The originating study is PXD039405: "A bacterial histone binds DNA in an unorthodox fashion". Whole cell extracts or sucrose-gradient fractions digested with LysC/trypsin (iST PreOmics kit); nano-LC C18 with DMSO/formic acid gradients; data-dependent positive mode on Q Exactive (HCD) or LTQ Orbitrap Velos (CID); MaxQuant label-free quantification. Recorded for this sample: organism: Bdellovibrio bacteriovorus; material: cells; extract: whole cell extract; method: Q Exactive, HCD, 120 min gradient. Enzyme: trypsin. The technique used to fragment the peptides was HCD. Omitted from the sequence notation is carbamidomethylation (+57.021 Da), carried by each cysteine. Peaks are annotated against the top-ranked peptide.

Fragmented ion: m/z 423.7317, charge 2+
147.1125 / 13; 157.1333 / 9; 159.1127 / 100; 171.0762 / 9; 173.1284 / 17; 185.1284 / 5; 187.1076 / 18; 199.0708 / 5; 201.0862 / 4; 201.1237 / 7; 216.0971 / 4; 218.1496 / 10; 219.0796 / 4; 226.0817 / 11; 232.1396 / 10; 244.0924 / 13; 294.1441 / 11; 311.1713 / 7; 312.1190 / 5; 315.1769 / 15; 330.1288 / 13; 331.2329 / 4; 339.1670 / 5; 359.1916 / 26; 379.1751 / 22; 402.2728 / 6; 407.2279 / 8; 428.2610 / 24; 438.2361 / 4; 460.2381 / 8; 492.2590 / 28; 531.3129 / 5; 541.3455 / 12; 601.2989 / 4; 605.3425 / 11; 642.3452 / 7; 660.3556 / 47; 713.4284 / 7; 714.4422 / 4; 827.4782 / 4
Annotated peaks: {"y1": 147.11, "internal AL-28": 157.13, "a2": 159.11, "internal AL": 185.13, "b2": 187.11, "internal EA": 201.09, "y2-17": 201.12, "y2": 218.15, "internal EEA-18": 312.12, "internal EEA": 330.13, "y3": 331.23, "y4": 402.27, "y5": 531.31, "y6-18": 642.35, "y6": 660.36}
Leading candidate: SVEEALAK
Probability correct: 99%
Molecular formula: C36H63N9O14 | Precursor mass error: -0.7 ppm | Intensity explained: 48% | Backbone bonds with an ion: 6 of 7 | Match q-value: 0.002 | Taxon: Bdellovibrio bacteriovorus | Residues whose order the peaks leave open: S1-V2